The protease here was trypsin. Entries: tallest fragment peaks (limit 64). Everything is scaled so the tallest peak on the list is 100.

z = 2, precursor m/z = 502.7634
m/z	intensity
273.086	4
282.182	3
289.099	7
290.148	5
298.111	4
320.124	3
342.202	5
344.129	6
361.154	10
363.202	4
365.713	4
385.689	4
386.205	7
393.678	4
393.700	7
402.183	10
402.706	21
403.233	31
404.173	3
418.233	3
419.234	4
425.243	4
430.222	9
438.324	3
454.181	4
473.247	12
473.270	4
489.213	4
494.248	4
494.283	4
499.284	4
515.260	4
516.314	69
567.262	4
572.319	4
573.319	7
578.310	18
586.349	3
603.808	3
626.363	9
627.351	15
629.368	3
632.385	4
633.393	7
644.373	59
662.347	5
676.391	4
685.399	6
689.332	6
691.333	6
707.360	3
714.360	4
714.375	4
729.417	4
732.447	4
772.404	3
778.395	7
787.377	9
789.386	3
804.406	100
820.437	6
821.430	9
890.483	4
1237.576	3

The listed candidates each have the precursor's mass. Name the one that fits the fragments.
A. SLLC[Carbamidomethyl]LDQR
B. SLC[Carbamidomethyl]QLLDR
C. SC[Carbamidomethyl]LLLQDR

Best fit: B
Per candidate, the matched b and y ions number 2 for A, 8 for B and 3 for C.

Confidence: 99%
Peaks accounted for: {"290.148": "y2", "403.233": "y3", "516.314": "y4", "644.373": "y5", "804.406": "y6", "402.706": "y6++", "361.154": "b3", "489.213": "b4", "386.205": "y3-NH3", "499.284": "y4-NH3", "626.363": "y5-H2O", "627.351": "y5-NH3", "787.377": "y6-NH3", "393.700": "y6-H2O++", "494.248": "precursor-NH3++", "289.099": "int. C[Carbamidomethyl]Q", "342.202": "int. LLD", "402.183": "int. LC[Carbamidomethyl]Q"}